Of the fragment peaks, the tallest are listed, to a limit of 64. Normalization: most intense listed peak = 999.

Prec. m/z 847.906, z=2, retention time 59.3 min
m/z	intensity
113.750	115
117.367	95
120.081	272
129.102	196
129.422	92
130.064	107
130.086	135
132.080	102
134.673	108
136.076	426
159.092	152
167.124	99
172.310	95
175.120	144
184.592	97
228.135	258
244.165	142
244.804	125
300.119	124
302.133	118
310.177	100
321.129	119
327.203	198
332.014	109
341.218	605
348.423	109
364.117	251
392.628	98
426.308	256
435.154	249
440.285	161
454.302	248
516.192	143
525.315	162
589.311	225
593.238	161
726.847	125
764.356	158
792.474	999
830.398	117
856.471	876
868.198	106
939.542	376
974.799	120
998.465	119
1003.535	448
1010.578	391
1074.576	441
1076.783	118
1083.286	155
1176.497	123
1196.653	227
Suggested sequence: SEM[Oxidation]AWAFPAVPM[Oxidation]VAR
Estimated confidence: 99%
Modified residues: oxidation on M3 and oxidation on M12; Theoretical neutral mass: 1693.7956 Da; Cleavages seen: 7 of 14; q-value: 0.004; From protein: GCN5-related N-acetyltransferase (Rv0730, I6XW38); Protein positions: 214-228; Protein's organism: Mycobacterium tuberculosis; Neutral mass: 1693.797 Da; Residues the ladder does not order: S1-M3, P8-V10, P11-A14
Fragment matches: y8-CH4SO = 792.474 | y8 = 856.471 | y9 = 1003.535 | y10 = 1074.576 | y10-CH4SO = 1010.578 | y9-CH4SO = 939.542 | immonium F = 120.081 | b3 = 364.117 | b4 = 435.154 | y11-CH4SO = 1196.653 | y5 = 589.311 | y5-CH4SO = 525.315 | immonium W = 159.092 | y1 = 175.120 | b3-CH4SO = 300.119

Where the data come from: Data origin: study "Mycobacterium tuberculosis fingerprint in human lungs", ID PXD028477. Species in the dataset: Homo sapiens and Mycobacterium tuberculosis H37Rv. Conditions of this sample: material: exhaled breath condensate; extract: total protein, trypsin digest. Cleaved with trypsin. Which instrument? Q Exactive HF-X.